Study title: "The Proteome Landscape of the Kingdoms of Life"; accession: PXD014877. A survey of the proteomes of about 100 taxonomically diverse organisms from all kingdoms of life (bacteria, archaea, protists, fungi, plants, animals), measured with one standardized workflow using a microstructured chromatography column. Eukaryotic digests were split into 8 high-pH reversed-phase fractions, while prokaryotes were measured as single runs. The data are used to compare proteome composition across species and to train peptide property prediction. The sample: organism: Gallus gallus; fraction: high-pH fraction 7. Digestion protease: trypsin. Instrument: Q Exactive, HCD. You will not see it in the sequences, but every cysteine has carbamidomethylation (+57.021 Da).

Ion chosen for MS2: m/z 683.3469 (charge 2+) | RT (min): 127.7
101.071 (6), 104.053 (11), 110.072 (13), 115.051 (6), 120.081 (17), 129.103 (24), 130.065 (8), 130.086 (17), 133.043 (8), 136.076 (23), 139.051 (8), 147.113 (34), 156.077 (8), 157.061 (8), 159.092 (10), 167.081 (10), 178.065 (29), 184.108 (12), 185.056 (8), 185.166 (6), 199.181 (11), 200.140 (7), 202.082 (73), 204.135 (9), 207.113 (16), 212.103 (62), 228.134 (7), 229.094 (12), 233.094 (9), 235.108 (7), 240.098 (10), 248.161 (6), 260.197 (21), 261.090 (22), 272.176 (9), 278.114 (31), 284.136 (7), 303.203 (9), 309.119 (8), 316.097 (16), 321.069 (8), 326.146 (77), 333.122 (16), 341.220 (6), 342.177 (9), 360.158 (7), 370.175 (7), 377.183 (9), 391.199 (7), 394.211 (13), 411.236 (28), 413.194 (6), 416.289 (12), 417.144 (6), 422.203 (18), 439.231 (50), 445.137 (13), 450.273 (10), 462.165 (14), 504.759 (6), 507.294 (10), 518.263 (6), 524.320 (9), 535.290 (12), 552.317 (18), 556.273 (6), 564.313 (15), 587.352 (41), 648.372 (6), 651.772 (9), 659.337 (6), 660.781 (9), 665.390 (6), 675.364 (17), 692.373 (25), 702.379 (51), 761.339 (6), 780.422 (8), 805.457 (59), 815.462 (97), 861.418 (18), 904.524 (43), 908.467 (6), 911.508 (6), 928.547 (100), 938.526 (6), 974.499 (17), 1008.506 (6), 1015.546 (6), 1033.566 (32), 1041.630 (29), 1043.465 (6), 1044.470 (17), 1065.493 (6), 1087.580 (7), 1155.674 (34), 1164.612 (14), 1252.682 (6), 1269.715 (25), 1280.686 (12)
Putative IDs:
  SNMEVLQNFGVK (almost certain)
Calculated monoisotopic mass: 1364.6758 Da; Mass error: +2.5 ppm; Intensity explained: 27%; Backbone bonds with an ion: 9 of 11; From protein: NOP2 nucleolar protein (NOP2, A0A8V0ZNS4); Residues: 316-327; Species: Gallus gallus
Labelled peaks:
mz,ion
202.082,b2
805.457,y7
904.524,y8
147.113,y1
1033.566,y9
692.373,y6
129.103,y1-H2O
130.086,y1-NH3
120.081,F immonium
316.097,b3-NH3
333.122,b3
564.313,y5
462.165,b4
1164.612,y10
445.137,b4-NH3
104.053,M immonium
450.273,y4
303.203,y3
185.056,b2-NH3
360.158,int. MEV
341.220,int. VLQ
101.071,Q immonium